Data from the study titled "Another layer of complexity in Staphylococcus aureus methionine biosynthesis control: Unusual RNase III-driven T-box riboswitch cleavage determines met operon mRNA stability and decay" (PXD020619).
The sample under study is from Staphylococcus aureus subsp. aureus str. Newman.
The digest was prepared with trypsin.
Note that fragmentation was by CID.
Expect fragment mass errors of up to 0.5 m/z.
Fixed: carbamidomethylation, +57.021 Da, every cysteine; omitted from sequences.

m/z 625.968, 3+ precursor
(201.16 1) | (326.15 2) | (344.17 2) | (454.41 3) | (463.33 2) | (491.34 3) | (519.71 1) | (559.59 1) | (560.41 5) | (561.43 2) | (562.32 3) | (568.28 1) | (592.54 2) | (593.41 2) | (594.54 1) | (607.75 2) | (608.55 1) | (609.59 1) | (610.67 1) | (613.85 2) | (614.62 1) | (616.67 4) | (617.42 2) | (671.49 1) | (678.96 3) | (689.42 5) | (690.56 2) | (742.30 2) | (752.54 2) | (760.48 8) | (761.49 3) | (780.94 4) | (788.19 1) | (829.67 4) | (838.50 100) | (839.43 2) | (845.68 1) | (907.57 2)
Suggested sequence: TVN[Deamidated]GFGIDHDILQASCK - 85%; other - 15%
Formula: C80H126N22O28S; Bonds covered: 4 of 16; From protein: 2-isopropylmalate synthase (leuA, A6QIQ3); Protein positions: 474-490; Order taken from the database: T1-V2, G4-F5, G6-L12, Q13-K17
Fragment matches: 593.41 [y5] | 678.96 [y12²⁺] | 780.94 [y14²⁺ +GF] | 838.50 [y15²⁺ +N[Deamidated]] | 689.42 [y6-NH3] | 690.56 [y6-NH3 13C]